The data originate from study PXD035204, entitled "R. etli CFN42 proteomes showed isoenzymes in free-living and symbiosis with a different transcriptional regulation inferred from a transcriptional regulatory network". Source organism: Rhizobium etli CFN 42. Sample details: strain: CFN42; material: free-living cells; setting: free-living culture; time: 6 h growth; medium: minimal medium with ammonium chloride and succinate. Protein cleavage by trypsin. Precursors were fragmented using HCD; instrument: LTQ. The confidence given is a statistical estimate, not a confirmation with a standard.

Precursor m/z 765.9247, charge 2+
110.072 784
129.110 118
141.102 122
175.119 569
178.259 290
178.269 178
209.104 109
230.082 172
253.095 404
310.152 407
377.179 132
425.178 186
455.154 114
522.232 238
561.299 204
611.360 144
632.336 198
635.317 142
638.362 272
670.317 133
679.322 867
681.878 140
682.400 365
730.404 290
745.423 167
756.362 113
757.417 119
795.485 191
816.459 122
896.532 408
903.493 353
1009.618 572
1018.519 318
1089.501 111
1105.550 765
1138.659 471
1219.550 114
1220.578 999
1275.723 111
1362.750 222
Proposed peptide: APSHELTIAHSVLR
Match confidence: almost certain
Runners-up: n/a
Theoretical neutral mass: 1529.8314 Da | Mass error: +2.2 ppm | Intensity explained: 45% | Cleavages seen: 10 of 13 | Species: Rhizobium etli | Observed mass: 1529.835 Da
Peak labels: imm(H) 110.072, a2+ 141.102, y1+ 175.119, int(AH) 209.104, b5+ 522.232, y5+ 611.360, b6+ 635.317, y11++ 638.362, y12++ 681.878, y6+ 682.400, y13++ 730.404, p-NH3++ 757.417, y7+ 795.485, y8+ 896.532, y9+ 1009.618, y10+ 1138.659, y11+ 1275.723, y12+ 1362.750